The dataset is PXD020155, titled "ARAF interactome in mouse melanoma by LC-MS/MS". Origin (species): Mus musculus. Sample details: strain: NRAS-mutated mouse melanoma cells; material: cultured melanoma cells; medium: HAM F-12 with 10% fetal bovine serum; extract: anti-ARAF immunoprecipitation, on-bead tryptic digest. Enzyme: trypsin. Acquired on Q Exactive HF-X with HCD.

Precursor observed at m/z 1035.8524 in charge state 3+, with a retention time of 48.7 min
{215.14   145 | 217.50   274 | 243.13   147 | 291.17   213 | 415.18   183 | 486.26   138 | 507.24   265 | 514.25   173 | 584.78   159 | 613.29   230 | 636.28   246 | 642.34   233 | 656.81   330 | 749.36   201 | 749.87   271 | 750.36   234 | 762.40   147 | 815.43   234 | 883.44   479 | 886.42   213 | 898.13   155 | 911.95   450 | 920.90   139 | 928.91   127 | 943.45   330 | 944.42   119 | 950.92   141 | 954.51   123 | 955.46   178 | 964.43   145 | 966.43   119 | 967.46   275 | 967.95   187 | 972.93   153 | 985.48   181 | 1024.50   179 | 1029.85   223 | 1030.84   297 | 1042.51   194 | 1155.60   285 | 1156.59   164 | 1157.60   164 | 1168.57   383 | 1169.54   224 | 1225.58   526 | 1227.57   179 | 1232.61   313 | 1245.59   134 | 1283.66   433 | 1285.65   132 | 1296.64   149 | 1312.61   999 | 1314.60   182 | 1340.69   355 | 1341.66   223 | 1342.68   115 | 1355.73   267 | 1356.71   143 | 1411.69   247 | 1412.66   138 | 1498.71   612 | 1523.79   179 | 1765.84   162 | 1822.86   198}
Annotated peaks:
- 291.17: y3
- 507.24: y5
- 636.28: y6
- 749.36: y7
- 886.42: y8
- 943.45: y9
- 1168.57: y11
- 584.78: y11^2
- 1225.58: y12
- 613.29: y12^2
- 1312.61: y13
- 656.81: y13^2
- 1411.69: y14
- 1498.71: y15
- 749.87: y15^2
- 883.44: y18^2
- 1822.86: y19
- 911.95: y19^2
- 1232.61: y26^2
- 1296.64: y27^2
- 243.13: b2
- 415.18: b4
- 514.25: b5
- 642.34: b6
- 985.48: b10
- 1042.51: b11
- 1155.60: b12
- 1283.66: b13
- 1340.69: b14
- 967.46: y20-NH3^2
- 1024.50: b11-H2O
- 215.14: a2
- 486.26: a5
- 1029.85: parent-H2O^3
Proposed peptide: IEGDVKGGQTGLQGPGLSVSGPQGHLESESGK, 0.99
Mods: none
Error: -0.7 ppm
Share of listed intensity explained: 66%
Backbone bonds with an ion: 20 of 31
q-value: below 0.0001
Organism: Mus musculus
Precursor neutral mass: 3104.535 Da
Residues the ladder does not order: I1-E2, G3-D4, G7-T10, P15-L17, P22-Q23, S28-E29, S30-K32